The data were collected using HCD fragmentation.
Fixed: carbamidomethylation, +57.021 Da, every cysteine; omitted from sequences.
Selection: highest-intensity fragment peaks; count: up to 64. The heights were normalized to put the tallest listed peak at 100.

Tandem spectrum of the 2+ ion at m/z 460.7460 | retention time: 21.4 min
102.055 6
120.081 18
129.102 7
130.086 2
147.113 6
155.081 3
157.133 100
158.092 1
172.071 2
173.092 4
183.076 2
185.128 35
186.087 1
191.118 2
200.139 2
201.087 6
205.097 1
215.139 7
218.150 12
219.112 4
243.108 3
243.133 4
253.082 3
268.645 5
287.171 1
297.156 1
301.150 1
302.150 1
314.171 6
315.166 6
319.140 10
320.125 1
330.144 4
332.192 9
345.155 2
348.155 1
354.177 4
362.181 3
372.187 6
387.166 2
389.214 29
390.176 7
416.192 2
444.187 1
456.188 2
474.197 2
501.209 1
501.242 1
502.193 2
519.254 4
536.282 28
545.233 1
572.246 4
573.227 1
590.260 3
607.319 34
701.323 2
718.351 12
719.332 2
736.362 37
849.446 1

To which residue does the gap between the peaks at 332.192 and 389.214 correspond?
The residue mass of glycine (G) is 57.021, which matches the gap of 57.022.

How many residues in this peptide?
Peptide length = 9 residues.

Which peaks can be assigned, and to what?
ion	m/z
immonium E	102.055
immonium F	120.081
y1-H2O	129.102
y1-NH3	130.086
y1	147.113
a2	157.133
internal-NA-CO	158.092
internal-GN	172.071
internal-EA-CO	173.092
internal-EA-H2O	183.076
b2	185.128
internal-NA	186.087
internal-AF-CO	191.118
y2-H2O	200.139
internal-EA	201.087
internal-FG	205.097
internal-LE-CO	215.139
y2	218.150
internal-AF	219.112
internal-GNA	243.108
internal-LE	243.133
y5^2+	268.645
b3	314.171
y3-NH3	315.166
internal-FGN	319.140
internal-EAF-H2O	330.144
y3	332.192
internal-EAF	348.155
y4-NH3	372.187
y4	389.214
internal-AFGN	390.176
y5-NH3	519.254
y5	536.282
y6	607.319
y7-H2O	718.351
y7-NH3	719.332
y7	736.362
y8	849.446

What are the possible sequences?
ALEAFGNAK (prob. 0.99)

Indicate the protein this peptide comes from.
Myosin-6 (MYH6, P13533), residues 227 to 235; it is shared, with other genes numbering 1.

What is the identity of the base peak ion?
The peak at m/z 157.133 belongs to a2, i.e. the first 2 residues (AL), charge 1+, minus CO.